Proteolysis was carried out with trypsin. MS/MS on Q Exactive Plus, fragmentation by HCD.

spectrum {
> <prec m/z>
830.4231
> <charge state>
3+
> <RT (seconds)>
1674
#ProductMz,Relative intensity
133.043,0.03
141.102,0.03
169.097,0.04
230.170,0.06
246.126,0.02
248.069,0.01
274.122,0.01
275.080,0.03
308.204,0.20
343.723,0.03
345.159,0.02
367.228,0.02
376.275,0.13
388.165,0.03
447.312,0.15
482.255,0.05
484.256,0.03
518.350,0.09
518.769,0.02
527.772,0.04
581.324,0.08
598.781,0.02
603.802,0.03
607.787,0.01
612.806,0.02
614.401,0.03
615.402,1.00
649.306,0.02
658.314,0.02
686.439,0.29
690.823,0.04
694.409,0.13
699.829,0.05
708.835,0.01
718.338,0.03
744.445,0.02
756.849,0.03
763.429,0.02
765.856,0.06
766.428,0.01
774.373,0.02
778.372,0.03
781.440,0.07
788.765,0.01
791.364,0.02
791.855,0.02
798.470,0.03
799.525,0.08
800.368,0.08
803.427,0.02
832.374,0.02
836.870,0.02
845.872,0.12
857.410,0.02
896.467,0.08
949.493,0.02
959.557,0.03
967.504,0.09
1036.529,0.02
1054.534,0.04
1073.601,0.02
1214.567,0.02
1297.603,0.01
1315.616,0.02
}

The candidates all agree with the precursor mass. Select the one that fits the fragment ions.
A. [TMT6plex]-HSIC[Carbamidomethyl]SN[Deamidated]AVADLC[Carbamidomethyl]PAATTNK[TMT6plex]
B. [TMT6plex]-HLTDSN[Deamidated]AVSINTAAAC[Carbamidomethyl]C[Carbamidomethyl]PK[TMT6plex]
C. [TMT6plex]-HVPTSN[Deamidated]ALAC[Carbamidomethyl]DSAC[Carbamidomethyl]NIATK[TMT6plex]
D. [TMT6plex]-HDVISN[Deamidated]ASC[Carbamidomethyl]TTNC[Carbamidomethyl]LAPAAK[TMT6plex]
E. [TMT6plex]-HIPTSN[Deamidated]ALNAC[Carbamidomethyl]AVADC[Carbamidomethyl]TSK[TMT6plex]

D
For the b and y ions, the match counts are 2 for A, 2 for B, 2 for C, 27 for D and 2 for E.

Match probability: 0.99
Peak identities: y(4) 615.402 | y(5) 686.439 | y(4)^2 308.204 | y(2) 447.312 | b(4) 694.409 | y(1) 376.275 | b(13)^2 845.872 | b(7) 967.504 | y(3) 518.350 | b(6) 896.467 | b(3) 581.324 | y(6) 799.525 | b(5) 781.440 | whole tag 230.170 | b(12)^2 765.856 | b(2) 482.255 | b(11)-H2O^2 699.829 | int(AP) 169.097 | b(8) 1054.534 | b(8)^2 527.772 | y(7) 959.557 | b(12)-H2O^2 756.849 | int(AP-CO) 141.102 | int(NC[Carbamidomethyl]) 275.080 | imm C(cam) 133.043 | b(7)^2 484.256 | y(5)^2 343.723 | int(NC[Carbamidomethyl]L) 388.165 | b(1) 367.228 | y(8) 1073.601 | int(C[Carbamidomethyl]LA) 345.159 | b(9) 1214.567 | b(9)-H2O^2 598.781 | b(5)-H2O 763.429 | b(10)^2 658.314 | b(10) 1315.616 | b(8)-H2O^2 518.769 | b(8)-H2O 1036.529 | b(13)-H2O^2 836.870 | int(C[Carbamidomethyl]L-CO) 246.126 | b(10)-H2O^2 649.306 | b(7)-H2O 949.493 | b(9)^2 607.787 | int(C[Carbamidomethyl]L) 274.122 | int(SC[Carbamidomethyl]) 248.069 | b(10)-H2O 1297.603 | b(11)^2 708.835